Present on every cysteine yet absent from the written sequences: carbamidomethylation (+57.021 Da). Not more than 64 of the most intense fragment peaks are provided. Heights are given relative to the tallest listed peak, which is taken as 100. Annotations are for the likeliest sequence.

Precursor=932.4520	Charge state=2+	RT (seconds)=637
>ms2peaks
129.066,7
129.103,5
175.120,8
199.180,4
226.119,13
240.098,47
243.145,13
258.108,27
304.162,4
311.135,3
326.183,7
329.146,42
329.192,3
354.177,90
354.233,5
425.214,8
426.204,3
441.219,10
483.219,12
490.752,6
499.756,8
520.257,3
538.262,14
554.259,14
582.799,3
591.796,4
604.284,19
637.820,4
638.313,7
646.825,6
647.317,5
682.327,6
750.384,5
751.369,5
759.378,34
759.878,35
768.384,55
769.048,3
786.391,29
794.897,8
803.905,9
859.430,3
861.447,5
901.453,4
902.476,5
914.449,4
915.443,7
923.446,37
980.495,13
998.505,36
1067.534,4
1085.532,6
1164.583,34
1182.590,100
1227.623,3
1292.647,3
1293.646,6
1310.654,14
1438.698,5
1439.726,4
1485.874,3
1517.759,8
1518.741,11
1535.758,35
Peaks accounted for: 129.066 = GA internal, 175.120 = y1, 226.119 = QP internal, 240.098 = b2-H2O, 258.108 = b2, 304.162 = y2, 311.135 = b3-H2O, 329.146 = b3, 354.177 = QAPG internal, 426.204 = b4, 441.219 = y3, 483.219 = b5, 490.752 = y8-H2O^2, 499.756 = y8^2, 538.262 = PGAQPS internal, 554.259 = b6, 582.799 = y10-H2O^2, 591.796 = y10^2, 604.284 = y4, 646.825 = y11-H2O^2, 647.317 = y11-NH3^2, 759.378 = y14-H2O^2, 759.878 = y14-NH3^2, 768.384 = y14^2, 786.391 = y6-H2O, 794.897 = y15-H2O^2, 803.905 = y15^2, 859.430 = y16-NH3^2, 901.453 = y7, 923.446 = precursor-H2O^2, 980.495 = y8-H2O, 998.505 = y8, 1067.534 = y9-H2O, 1085.532 = y9, 1164.583 = y10-H2O, 1182.590 = y10, 1292.647 = y11-H2O, 1310.654 = y11, 1438.698 = y13, 1517.759 = y14-H2O, 1518.741 = y14-NH3, 1535.758 = y14
Possible sequences:
* (ac)-SQAPGAQPSPPTVYHER (prob. 99%)
Mods: acetylation on the N-terminus
Chemical formula: C81H122N24O27
Mass error: -0.9 ppm
Matched intensity: 88%
Bonds covered: 13 of 16
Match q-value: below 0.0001
From protein: Josephin-2 (JOSD2, Q8TAC2)
Residues: 2-18
Organism: Homo sapiens
Precursor neutral mass: 1862.889 Da
Stretches of unproven order: S1-Q2, P11-V13

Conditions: Biological source: Homo sapiens. The protease used was trypsin. The instrument was Q Exactive Plus, and the fragmentation method was HCD.